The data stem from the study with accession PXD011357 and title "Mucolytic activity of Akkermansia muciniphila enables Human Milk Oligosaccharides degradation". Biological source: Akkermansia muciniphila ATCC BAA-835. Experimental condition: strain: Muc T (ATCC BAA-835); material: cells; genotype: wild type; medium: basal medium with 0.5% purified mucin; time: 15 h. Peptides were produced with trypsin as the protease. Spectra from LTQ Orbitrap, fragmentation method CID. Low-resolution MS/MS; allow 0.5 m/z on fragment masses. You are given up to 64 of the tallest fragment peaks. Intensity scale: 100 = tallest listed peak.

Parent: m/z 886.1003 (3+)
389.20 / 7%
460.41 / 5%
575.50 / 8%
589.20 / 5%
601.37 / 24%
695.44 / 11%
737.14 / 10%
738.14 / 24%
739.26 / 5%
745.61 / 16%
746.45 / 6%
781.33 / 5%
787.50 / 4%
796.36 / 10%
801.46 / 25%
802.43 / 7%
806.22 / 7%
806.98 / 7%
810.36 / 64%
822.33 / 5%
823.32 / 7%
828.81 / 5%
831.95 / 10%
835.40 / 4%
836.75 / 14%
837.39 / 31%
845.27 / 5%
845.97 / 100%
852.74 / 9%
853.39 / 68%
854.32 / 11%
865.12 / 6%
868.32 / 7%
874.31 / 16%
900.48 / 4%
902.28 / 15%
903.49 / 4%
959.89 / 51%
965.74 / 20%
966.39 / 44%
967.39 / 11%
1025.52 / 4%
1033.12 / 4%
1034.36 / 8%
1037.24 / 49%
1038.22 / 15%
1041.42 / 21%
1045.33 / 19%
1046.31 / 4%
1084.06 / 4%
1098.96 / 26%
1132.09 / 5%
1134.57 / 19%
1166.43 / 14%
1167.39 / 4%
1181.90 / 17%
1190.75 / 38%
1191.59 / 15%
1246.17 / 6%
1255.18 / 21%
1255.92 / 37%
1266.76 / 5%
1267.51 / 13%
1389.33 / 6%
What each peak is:
- y(3) +LEK, 389.20
- y(6) +YDA, 738.14
- y(7) +D, 853.39
- y(8) +I, 966.39
- y(9) +A, 1037.24
- y(10) +E, 1166.43
- y(11) +T, 1267.51
- y(14)++ +SQE, 806.22
- y(17)++ +YGV, 965.74
- y(18)++ +H, 1034.36
- y(19)++ +V, 1084.06
- b(5), 589.20
- b(9), 1045.33
- b(12) +SQE, 1389.33
- b(12)++, 695.44
- b(13)++ +T, 745.61
- b(14)++ +E, 810.36
- b(15)++ +A, 845.97
- b(16)++ +I, 902.28
- b(17)++ +D, 959.89
- b(18)++ +Y, 1041.42
- b(19)++ +D, 1098.96
- b(20)++ +A, 1134.57
- b(22)++ +LE, 1255.92
- b(14)-H2O++, 801.46
- b(15)-H2O++, 836.75
- b(13)-NH3++ or b(13)-H2O++, 737.14
- y(21)++ or b(21)++, 1190.75
- y(6) isotope, 739.26
- y(7) isotope, 854.32
- y(8) isotope, 967.39
- y(9) isotope, 1038.22
- b(9) isotope, 1046.31
- y(10) isotope, 1167.39
Candidates, best first:
1. LYNVVHYGVSQETEAIDYDALEK: 0.99
Mods: none | Precursor mass error: +3.3 ppm | Bonds covered: 14 of 22 | Protein: Serine hydroxymethyltransferase (glyA, B2UM06) | Position in protein: 284-306 | Protein's organism: Akkermansia muciniphila | Residues whose order the peaks leave open: L1-V4, Y7-V9, S10-E12, L21-E22